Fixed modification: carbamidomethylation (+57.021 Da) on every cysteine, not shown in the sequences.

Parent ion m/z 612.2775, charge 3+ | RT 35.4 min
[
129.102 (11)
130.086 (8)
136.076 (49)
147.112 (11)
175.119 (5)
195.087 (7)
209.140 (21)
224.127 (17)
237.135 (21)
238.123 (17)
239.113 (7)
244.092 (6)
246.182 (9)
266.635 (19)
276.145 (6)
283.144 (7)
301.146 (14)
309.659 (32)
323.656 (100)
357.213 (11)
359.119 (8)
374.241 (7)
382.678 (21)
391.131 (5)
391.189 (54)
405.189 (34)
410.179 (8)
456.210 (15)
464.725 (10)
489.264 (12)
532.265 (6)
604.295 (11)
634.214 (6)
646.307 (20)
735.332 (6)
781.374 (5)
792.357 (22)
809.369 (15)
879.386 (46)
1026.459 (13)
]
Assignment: HVTHGNYFSGMDDQVK, secure
Precursor error: +0.1 ppm
Taxon: Dreissena polymorpha
Precursor neutral mass: 1833.811 Da
Order taken from the database: H1-V2, T3-H4
Marked peaks:
[
129.102 (11) (y1-H2O)
130.086 (8) (y1-NH3)
136.076 (49) (immonium Y)
147.112 (11) (y1)
175.119 (5) (?)
195.087 (7) (internal-HG)
209.140 (21) (a2)
224.127 (17) (?)
237.135 (21) (b2)
238.123 (17) (b4++)
239.113 (7) (internal-TH)
244.092 (6) (internal-DQ)
246.182 (9) (y2)
266.635 (19) (b5++)
276.145 (6) (?)
283.144 (7) (?)
301.146 (14) (?)
309.659 (32) (?)
323.656 (100) (b6++)
357.213 (11) (y3-NH3)
359.119 (8) (internal-DDQ)
374.241 (7) (y3)
382.678 (21) (?)
391.131 (5) (internal-SGMD)
391.189 (54) (?)
405.189 (34) (b7++)
410.179 (8) (internal-THGN)
456.210 (15) (?)
464.725 (10) (?)
489.264 (12) (y4)
532.265 (6) (b5)
604.295 (11) (y5)
634.214 (6) (?)
646.307 (20) (b6)
735.332 (6) (y6)
781.374 (5) (a7)
792.357 (22) (y7)
809.369 (15) (b7)
879.386 (46) (y8)
1026.459 (13) (y9)
]

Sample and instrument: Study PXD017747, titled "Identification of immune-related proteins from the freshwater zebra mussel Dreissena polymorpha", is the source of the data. Origin (species): Dreissena polymorpha. Proteins were digested with trypsin. What were the spectra measured on? Q Exactive HF.